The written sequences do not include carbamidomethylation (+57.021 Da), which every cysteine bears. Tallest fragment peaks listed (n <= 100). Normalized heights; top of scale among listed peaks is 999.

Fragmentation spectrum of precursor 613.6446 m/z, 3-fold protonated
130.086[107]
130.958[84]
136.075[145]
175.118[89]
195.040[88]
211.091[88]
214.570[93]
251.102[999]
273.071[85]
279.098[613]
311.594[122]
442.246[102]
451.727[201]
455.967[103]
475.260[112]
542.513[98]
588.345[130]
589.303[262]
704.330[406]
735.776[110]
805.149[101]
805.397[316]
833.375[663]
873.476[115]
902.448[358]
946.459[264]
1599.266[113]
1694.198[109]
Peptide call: TPHSQTTLAPGCLAQTR (90%)
PTMs: only the fixed ones
Formula: C76H127N25O26S
Theoretical neutral mass: 1837.9105 Da
Precursor error: +0.8 ppm
Explained intensity: 20%
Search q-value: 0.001
Protein match: Sec1 family domain containing 2 (SCFD2, A0A671YBJ3)
Residues whose order the peaks leave open: T1-A9, G11-C12, A14-T16
Peak assignments:
175.118	y1
451.727	y8^2+
475.260	y4
588.345	y5
805.397	y7
902.448	y8

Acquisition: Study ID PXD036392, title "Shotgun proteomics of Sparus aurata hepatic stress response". The sample was sourced from Sparus aurata. The sample: material: liver; trial: net handling; time: 45 days. Protein cleavage by trypsin. Acquisition instrument: Q Exactive.